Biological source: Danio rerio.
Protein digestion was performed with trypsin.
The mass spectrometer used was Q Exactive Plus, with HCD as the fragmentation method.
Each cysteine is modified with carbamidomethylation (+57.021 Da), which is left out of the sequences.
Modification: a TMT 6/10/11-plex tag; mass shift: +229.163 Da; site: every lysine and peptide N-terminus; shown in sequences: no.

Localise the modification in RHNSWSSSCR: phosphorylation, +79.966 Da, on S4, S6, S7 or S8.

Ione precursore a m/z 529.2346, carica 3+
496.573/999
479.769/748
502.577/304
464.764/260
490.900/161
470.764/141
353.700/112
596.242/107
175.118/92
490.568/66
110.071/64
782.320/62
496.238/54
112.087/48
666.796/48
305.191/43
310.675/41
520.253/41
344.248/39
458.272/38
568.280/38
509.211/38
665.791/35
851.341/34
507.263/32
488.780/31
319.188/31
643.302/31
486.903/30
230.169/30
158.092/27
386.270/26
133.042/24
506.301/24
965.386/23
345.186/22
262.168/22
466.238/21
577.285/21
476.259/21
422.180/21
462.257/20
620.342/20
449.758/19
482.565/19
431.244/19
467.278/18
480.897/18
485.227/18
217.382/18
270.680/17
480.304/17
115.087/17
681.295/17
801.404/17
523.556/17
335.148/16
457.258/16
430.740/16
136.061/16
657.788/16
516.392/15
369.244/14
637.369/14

Supporting ion data: y5 at 596.242 and y6 at 782.320. Fit: S4, not S6. Take y4 at 509.211, y5 at 596.242 and y6 at 782.320: this evidence fits S4 and not S7. The fragment evidence, y4 at 509.211, y5 at 596.242 and y6 at 782.320, agrees with S4 but not with S8. The site is S4: RHNS(ph)WSSSCR.

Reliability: high
Labelled peaks:
p-H3PO4+++	496.573
b4-H3PO4++	353.700
y5	596.242
y1	175.118
H immonium	110.071
y6	782.320
R-NH3 immonium	112.087
b3-NH3++	310.675
y4	509.211
y7-H3PO4	851.341
b3++	319.188
cleaved tag	230.169
y1-NH3	158.092
b1	386.270
C(cam) immonium	133.042
b2-NH3	506.301
y8-H3PO4	965.386
b2++	262.168
b8-H3PO4++	577.285
y3	422.180
b3-NH3	620.342
p-NH3+++	523.556
y2	335.148
b3	637.369